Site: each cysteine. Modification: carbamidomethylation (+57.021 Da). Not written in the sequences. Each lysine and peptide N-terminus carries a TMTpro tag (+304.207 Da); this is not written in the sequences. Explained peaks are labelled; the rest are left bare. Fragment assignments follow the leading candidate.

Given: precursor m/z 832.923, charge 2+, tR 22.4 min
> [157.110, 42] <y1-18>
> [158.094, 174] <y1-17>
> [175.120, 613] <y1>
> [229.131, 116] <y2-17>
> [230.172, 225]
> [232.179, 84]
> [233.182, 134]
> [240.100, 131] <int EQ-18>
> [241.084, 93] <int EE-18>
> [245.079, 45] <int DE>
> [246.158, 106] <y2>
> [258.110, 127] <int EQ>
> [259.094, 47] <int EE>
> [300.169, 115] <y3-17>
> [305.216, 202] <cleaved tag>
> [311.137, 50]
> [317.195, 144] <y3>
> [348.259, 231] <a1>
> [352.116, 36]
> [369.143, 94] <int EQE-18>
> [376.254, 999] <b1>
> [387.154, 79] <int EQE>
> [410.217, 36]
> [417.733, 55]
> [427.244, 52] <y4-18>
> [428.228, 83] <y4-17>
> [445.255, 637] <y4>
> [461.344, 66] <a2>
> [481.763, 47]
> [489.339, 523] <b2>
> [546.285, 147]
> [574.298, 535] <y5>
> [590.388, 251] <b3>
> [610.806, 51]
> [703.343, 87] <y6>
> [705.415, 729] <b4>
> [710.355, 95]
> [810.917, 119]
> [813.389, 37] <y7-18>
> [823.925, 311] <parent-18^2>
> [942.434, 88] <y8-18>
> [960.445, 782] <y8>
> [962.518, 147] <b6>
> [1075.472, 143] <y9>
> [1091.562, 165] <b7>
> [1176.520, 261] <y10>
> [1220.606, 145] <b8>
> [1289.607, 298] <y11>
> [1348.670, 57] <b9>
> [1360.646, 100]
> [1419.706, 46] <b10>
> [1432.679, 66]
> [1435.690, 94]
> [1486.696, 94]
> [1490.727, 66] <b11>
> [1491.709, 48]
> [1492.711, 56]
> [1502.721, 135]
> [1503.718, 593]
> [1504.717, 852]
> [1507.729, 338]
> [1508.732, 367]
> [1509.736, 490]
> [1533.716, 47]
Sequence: ALTDEQEEQAAR (confidence 99%)
Theoretical neutral mass: 1663.8338 Da | Intensity explained: 67% | Backbone bonds with an ion: 10 of 11 | From protein: PHD finger protein 24 (Phf24, Q80TL4) | Residues: 239-250 | Taxon: Mus musculus | Order taken from the database: E5-Q6

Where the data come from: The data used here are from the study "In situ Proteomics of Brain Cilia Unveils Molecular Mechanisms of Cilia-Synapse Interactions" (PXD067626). Sample species: Mus musculus. Sample conditions: extract: streptavidin-enriched biotinylated proteins; fraction: fraction 1. Proteolysis was carried out with trypsin. Dissociation method: HCD.